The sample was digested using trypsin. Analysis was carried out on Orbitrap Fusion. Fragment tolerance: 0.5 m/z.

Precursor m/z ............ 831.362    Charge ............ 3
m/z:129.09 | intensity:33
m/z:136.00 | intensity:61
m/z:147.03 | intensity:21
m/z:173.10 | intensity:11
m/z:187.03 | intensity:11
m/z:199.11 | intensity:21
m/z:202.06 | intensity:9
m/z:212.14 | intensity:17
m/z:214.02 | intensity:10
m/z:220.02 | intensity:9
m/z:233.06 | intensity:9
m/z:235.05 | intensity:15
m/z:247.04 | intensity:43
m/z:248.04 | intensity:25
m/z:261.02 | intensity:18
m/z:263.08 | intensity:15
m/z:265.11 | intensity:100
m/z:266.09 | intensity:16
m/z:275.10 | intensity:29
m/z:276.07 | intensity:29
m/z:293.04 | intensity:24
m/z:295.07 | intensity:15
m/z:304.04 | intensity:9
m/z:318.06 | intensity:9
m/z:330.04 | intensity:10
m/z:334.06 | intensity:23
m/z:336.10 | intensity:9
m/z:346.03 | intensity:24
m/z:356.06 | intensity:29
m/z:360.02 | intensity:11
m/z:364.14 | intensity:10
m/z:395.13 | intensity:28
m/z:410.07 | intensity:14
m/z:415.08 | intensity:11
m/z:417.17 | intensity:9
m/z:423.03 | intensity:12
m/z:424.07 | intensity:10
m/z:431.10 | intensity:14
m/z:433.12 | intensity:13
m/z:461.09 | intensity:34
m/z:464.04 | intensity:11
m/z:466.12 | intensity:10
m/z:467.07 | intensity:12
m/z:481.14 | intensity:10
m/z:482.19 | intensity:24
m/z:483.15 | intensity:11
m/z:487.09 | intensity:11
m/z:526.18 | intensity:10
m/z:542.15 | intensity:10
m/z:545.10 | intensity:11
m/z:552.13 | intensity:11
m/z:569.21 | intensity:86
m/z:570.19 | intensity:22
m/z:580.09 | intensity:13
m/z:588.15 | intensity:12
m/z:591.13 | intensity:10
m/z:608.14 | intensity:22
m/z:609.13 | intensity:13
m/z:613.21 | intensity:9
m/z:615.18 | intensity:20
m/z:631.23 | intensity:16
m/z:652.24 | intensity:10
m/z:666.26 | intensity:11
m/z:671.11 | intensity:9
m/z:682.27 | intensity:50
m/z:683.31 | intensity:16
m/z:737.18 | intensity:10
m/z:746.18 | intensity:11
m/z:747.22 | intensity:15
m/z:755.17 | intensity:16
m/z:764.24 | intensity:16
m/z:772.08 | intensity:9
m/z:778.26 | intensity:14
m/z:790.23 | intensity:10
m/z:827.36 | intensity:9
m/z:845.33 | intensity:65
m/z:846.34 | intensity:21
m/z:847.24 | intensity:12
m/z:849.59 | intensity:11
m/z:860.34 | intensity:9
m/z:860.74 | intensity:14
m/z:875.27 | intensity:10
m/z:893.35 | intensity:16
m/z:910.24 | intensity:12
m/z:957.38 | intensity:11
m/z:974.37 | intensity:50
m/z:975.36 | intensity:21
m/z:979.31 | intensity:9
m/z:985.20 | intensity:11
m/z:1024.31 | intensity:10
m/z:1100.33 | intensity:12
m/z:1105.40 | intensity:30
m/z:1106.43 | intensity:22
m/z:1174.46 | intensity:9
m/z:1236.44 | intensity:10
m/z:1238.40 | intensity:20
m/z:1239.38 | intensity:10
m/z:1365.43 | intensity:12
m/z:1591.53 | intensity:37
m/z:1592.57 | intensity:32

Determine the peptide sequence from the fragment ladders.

For the precursor at m/z 831.362 in charge state 3+, the neutral mass is 2491.064 Da.

With water plus a proton (19.018) as the starting point, the y ladder from the C-terminus reads:
y1 147.03: +128.01 = K/Q
y2 248.04: +101.01 = T
y3 395.13: +147.09 = F
y4 482.19: +87.06 = S
y5 569.21: +87.02 = S
y6 682.27: +113.06 = L/I
y7 845.33: +163.06 = Y
y8 974.37: +129.04 = E
y9 1105.40: +131.03 = M
y10 1236.44: +131.04 = M
y11 1365.43: +128.99 = E
y13 1591.53: +226.10 = tentatively E + P, or L/I + L/I, order unknown
Last y -> MH+ (whole peptide): 900.54 = an unresolved gap

b ions read from the N-terminal end; the starting point is a proton (1.007):
b2 293.04: +292.03 = tentatively E + Y, order unknown
b3 364.14: +71.10 = A

Between the cleavages of b 364.14 and y 1591.53, by the precursor mass: 537.41 = an unresolved gap

These steps get as far as [292.03]A[537.41][226.10]EMMEYLSSFT(K/Q), leaving the gaps open. Each L may be isoleucine.

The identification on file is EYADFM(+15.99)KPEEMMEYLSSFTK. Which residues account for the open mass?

EY accounts for the 292.03 gap (calc. 292.106).
DFM(+15.99)K accounts for the 537.41 gap (calc. 537.226).
PE accounts for the 226.10 gap (calc. 226.095).
Total: 2491.063 Da calculated, 2491.064 Da from the precursor.

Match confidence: very high
What each peak is: 129.09 [y1-H2O]; 136.00 [imm Y]; 147.03 [y1]; 248.04 [y2]; 265.11 [a2]; 293.04 [b2]; 336.10 [a3]; 346.03 [b3-H2O]; 364.14 [b3]; 395.13 [y3]; 461.09 [b4-H2O]; 482.19 [y4]; 552.13 [y5-NH3]; 569.21 [y5]; 570.19 [y5 13C]; 608.14 [b5-H2O]; 682.27 [y6]; 755.17 [b6-H2O]; 827.36 [y7-H2O]; 845.33 [y7]; 846.34 [y7 13C]; 860.34 [y14(2+)]; 957.38 [y8-NH3]; 974.37 [y8]; 975.36 [y8 13C]; 1100.33 [y18(2+)]; 1105.40 [y9]; 1106.43 [y9 13C]; 1236.44 [y10]; 1238.40 [b10-H2O]; 1239.38 [b10-H2O 13C]; 1365.43 [y11]; 1591.53 [y13]; 1592.57 [y13 13C]